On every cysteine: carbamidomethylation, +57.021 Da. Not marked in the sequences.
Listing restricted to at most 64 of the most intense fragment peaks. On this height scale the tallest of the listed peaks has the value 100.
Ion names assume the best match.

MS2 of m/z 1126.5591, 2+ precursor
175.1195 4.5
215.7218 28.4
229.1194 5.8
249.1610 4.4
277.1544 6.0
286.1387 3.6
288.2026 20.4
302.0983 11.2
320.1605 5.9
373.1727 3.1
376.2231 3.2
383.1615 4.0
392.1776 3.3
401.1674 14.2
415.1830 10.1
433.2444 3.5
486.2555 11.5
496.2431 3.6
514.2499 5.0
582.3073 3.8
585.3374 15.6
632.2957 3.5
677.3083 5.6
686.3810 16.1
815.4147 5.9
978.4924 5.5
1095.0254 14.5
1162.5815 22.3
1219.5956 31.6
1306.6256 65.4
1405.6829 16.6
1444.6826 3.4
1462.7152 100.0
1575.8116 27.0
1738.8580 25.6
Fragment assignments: 175.1195 -> y1 +R, 288.2026 -> y2 +I, 585.3374 -> y5 +PAE, 686.3810 -> y6 +T, 815.4147 -> y7 +E, 978.4924 -> y8 +Y, 1162.5815 -> y10 +PS, 1219.5956 -> y11 +G, 1306.6256 -> y12 +S, 1405.6829 -> y13 +V, 1462.7152 -> y14 +G, 1575.8116 -> y15 +I, 1738.8580 -> y16 +Y, 229.1194 -> b2 +LD, 415.1830 -> b4 +EG, 514.2499 -> b5 +V, 677.3083 -> b6 +Y, 1444.6826 -> y14-H2O, 496.2431 -> b5-H2O, 486.2555 -> a5, 249.1610 -> internal YI-CO, 277.1544 -> internal YI, 286.1387 -> internal EGV, 302.0983 -> internal DEG, 320.1605 -> internal GVY, 376.2231 -> internal VYI, 401.1674 -> internal DEGV, 433.2444 -> internal GVYI
Proposed sequence: LDEGVYIGVSGPSYETPAEIR
Assignment confidence: confident, 98%
Other candidates: none
Modifications: none | Calculated mass: 2251.1008 Da | Intensity explained: 88% | Bond coverage: 15 of 20 | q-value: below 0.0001 | Organism: Streptococcus mutans | Order taken from the database: L1-D2, E3-G4, P12-S13, P17-E19

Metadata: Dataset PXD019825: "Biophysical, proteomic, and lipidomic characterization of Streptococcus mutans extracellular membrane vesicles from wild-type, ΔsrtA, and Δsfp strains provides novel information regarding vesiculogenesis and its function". Taxon: Streptococcus mutans serotype C. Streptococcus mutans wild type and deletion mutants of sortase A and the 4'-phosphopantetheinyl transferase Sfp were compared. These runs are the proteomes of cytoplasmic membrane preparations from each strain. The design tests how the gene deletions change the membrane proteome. The sample: material: cytoplasmic membrane; medium: Terleckyj defined medium; genotype: sfp deletion. Proteolytic enzyme: trypsin. The instrument in this experiment was Q Exactive HF.